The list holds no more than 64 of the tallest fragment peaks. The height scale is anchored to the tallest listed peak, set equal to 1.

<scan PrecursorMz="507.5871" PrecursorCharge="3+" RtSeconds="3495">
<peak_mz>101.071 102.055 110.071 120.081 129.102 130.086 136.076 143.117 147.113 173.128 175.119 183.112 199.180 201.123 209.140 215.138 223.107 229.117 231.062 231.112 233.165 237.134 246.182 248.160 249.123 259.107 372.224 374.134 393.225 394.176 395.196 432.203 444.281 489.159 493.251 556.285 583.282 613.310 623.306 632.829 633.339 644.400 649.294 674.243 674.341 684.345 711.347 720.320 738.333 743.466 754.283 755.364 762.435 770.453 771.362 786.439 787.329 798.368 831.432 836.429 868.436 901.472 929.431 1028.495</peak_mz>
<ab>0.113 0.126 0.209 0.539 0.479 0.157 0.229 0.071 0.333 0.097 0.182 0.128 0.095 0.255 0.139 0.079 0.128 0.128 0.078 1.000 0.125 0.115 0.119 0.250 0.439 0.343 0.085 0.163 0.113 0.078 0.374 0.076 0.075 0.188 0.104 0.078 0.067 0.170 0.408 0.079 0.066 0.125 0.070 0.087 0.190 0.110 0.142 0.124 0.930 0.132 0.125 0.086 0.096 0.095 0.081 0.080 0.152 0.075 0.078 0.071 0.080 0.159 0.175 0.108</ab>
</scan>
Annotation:
ion	m/z
imm(Q)	101.071
imm(H)	110.071
imm(F)	120.081
a2	129.102
imm(Y)	136.076
y1	175.119
y3	393.225
b5	493.251
y4	556.285
y10^2	583.282
y5	613.310
y6	684.345
y13^2	711.347
y8	929.431
y9	1028.495
Candidate peptides:
  VGAQHVMNAGYFAR (confidence 99%)
Matched intensity: 25%
Bonds covered: 9 of 13
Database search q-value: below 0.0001
Observed mass: 1519.739 Da
Residues the ladder does not order: G2-Q4, M7-N8, F12-A13

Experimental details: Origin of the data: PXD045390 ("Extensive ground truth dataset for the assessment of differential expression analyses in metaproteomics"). The sample was digested using trypsin. Data were collected with HCD fragmentation on Orbitrap Exploris 480.